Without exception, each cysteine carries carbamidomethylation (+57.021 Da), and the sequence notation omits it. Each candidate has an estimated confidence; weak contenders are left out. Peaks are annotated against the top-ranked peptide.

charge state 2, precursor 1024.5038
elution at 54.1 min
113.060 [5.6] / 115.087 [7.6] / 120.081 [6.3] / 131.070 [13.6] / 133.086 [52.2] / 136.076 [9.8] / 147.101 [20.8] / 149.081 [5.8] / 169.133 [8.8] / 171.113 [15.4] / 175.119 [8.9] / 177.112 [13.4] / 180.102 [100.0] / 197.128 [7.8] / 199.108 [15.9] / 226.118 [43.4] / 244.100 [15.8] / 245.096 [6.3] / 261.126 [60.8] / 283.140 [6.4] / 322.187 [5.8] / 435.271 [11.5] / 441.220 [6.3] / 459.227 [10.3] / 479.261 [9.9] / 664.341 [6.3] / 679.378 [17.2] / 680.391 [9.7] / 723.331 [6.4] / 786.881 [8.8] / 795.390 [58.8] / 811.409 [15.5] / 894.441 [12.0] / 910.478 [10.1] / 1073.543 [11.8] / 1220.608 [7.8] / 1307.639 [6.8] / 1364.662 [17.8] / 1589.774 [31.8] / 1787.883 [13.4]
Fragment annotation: 261.13: b2, 795.39: y13++, 226.12: int(PQ), 1589.77: y13, 1364.66: y11, 199.11: int(PT), 811.41: y6, 171.11: int(PT-CO), 1787.88: y15, 894.44: y15++, 1073.54: y8, 435.27: y3, 459.23: b4, 910.48: y7, 136.08: imm(Y), 175.12: y1, 786.88: y13-NH3++, 197.13: b2-CH4SO, 1220.61: y9, 1307.64: y10, 283.14: int(PQG), 245.10: int(M[Oxidation]P), 120.08: imm(F), 664.34: y5, 441.22: b4-H2O, 322.19: y2
What it could be:
1. LM[Oxidation]PTPQGSFYVFNDIFR 0.99
PTMs: oxidation on M2 | Chemical formula: C96H138N22O26S | Theoretical neutral mass: 2046.9873 Da | Precursor mass error: +2.8 ppm | Explained intensity: 59% | Neutral mass: 2046.993 Da | Cleavage: one end was not made by the enzyme | Order not shown by the fragments: L1-M2, P3-T4, P5-Q6, N13-D14

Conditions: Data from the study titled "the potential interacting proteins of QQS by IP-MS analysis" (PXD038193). Sample: Arabidopsis thaliana. Experimental condition: material: anthers; time: flower stage 12-15; genotype: wild type; extract: anti-FLAG immunoprecipitation. The protease here was trypsin. Mass spectrometer: LTQ. Fragmentation method: HCD.